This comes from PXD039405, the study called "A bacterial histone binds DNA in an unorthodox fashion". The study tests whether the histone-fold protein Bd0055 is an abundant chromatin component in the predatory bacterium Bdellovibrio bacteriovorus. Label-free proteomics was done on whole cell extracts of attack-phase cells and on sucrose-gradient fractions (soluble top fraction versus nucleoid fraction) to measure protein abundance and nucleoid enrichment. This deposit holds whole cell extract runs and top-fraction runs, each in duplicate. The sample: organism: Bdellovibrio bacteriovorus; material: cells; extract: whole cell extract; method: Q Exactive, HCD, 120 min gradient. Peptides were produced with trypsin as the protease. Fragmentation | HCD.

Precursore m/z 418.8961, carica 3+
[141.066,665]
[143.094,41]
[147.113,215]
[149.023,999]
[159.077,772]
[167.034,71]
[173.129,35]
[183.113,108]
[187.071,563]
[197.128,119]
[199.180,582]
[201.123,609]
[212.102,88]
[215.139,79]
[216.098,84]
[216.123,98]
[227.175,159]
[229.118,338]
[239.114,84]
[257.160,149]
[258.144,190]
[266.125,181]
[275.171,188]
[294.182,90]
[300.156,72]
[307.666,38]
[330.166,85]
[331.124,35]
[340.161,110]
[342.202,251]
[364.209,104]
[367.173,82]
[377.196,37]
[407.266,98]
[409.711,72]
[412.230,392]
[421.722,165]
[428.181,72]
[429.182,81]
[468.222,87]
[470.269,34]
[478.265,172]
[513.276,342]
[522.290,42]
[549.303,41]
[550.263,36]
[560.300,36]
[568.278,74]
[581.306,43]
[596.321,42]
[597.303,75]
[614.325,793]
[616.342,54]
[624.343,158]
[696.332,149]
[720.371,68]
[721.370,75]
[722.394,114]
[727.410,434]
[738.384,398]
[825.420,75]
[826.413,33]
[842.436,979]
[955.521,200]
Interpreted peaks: 147.113: y1 +K; 275.171: y2 +Q; 412.230: y3 +H; 513.276: y4 +T; 614.325: y5 +T; 307.666: y5++; 727.410: y6 +I; 364.209: y6++; 842.436: y7 +D; 421.722: y7++; 955.521: y8 +L; 478.265: y8++; 187.071: b2 +GE; 300.156: b3 +I; 257.160: y2-H2O; 258.144: y2-NH3; 596.321: y5-H2O; 597.303: y5-NH3; 159.077: a2; 197.128: int(IT-H2O); 199.180: int(IL-CO); 201.123: int(LD-CO); 215.139: int(IT); 227.175: int(IL); 229.118: int(LD); 239.114: int(TH); 266.125: int(HQ); 330.166: int(DIT); 340.161: int(TTH); 342.202: int(ILD); 367.173: int(THQ); 468.222: int(TTHQ)
Sequences that fit:
1. GEILDITTHQK (99%)
Elemental formula: C54H91N15O19
Monoisotopic mass: 1253.6616 Da
Mass error: +3.9 ppm
Explained intensity: 68%
Bonds covered: 9 of 10
Residues the ladder does not order: G1-E2